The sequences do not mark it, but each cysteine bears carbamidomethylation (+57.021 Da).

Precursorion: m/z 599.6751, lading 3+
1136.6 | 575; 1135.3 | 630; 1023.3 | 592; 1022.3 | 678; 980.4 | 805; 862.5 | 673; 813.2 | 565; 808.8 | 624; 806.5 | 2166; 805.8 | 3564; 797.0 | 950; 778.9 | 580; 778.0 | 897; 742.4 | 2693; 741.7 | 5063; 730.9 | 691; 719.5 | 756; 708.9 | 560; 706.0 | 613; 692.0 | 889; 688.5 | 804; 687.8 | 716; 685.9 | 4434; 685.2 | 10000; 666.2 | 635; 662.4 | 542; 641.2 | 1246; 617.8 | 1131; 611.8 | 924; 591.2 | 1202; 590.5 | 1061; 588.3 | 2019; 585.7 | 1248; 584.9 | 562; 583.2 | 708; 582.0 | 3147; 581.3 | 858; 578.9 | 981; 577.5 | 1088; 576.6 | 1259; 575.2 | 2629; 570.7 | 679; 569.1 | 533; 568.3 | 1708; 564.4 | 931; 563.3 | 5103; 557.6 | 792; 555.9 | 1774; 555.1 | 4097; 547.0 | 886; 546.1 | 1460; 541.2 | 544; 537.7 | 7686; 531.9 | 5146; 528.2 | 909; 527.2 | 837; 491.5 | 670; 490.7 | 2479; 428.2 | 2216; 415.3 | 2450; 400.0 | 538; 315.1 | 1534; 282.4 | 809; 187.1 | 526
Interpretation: DAKGTLQVPKPFSGPVR (0.90)
Mods: none
Explained intensity: 32%
Bonds covered: 4 of 16
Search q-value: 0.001
Order not fixed by the main ion series: D1-A2, G4-P11, F12-S13, G14-R17
Peak identities:
- 187.1: b(2)
- 315.1: b(3)
- 428.2: y(4)
- 537.7: y(15)³⁺
- 568.3: b(11)²⁺ or b(6)-H2O
- 662.4: y(6)
- 685.2: b(13)²⁺
- 741.7: y(14)²⁺
- 797.0: y(15)-H2O²⁺
- 805.8: y(15)²⁺

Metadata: Species: Mus musculus. Sample details: strain: TtT/GF; material: cultured cells; silac mix: vehicle (light) and SB431542 TGFβ receptor I inhibitor (heavy); fraction: fraction 5. Cleavage enzyme: trypsin. Spectra from LTQ Orbitrap. Low-resolution MS/MS; allow 0.5 m/z on fragment masses.